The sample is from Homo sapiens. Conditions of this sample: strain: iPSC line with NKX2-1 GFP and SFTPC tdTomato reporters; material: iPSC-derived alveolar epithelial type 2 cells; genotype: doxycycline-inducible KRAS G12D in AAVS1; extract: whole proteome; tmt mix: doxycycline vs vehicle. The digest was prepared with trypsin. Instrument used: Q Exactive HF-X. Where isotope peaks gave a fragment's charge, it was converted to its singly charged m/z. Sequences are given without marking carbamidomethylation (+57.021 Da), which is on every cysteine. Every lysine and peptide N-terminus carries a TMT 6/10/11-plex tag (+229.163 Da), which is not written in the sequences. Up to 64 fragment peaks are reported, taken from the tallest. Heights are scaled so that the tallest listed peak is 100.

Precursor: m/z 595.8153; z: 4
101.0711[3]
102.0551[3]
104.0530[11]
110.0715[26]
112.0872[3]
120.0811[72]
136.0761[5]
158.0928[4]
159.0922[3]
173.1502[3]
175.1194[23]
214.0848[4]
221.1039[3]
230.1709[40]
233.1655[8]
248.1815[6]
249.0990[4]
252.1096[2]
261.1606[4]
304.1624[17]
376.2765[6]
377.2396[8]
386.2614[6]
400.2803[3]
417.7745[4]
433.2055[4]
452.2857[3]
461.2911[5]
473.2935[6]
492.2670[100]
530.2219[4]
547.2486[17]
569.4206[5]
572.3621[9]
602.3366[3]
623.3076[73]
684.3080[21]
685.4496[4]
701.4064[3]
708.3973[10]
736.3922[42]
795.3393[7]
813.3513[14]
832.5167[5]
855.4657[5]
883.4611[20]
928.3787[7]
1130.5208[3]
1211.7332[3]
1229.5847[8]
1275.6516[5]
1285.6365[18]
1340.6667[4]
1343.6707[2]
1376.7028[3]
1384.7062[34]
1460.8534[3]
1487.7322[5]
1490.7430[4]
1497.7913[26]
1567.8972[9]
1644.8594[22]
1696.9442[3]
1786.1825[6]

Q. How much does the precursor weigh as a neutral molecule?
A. Neutral mass: 2379.232 Da; formula: (m/z − 1.00728) × 4.

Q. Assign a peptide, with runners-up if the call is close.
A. FDMIFIVKDEHNEER
Assignment confidence: very strong

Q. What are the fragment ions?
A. 102.0551: imm E, 104.0530: imm M, 110.0715: imm H, 112.0872: imm R-NH3, 120.0811: imm F, 158.0928: y1-NH3, 175.1194: y1, 230.1709: whole tag, 233.1655: int. IF-CO, 252.1096: int. HN, 261.1606: int. IF, 304.1624: y2, 377.2396: b1, 433.2055: y3, 473.2935: int. KD, 492.2670: b2, 530.2219: y4-NH3, 547.2486: y4, 572.3621: int. VKD, 602.3366: int. KDE, 623.3076: b3, 684.3080: y5, 685.4496: int. IVKD, 701.4064: int. VKDE, 708.3973: a4, 736.3922: b4, 795.3393: y6-H2O, 813.3513: y6, 855.4657: a5, 883.4611: b5, 928.3787: y7, 1285.6365: y8, 1384.7062: y9, 1497.7913: y10, 1567.8972: b9, 1644.8594: y11, 1696.9442: b10

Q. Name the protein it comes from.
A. DNA replication licensing factor MCM5 (MCM5, P33992), residues 514 to 528.

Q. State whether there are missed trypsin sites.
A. The number of missed sites is 1: after K8.

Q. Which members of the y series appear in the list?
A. y1, y2, y3, y4, y5, y6, y7, y8, y9, y10 and y11.

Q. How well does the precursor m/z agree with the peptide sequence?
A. With a calculated m/z of 595.8147, the error comes to +0.9 ppm.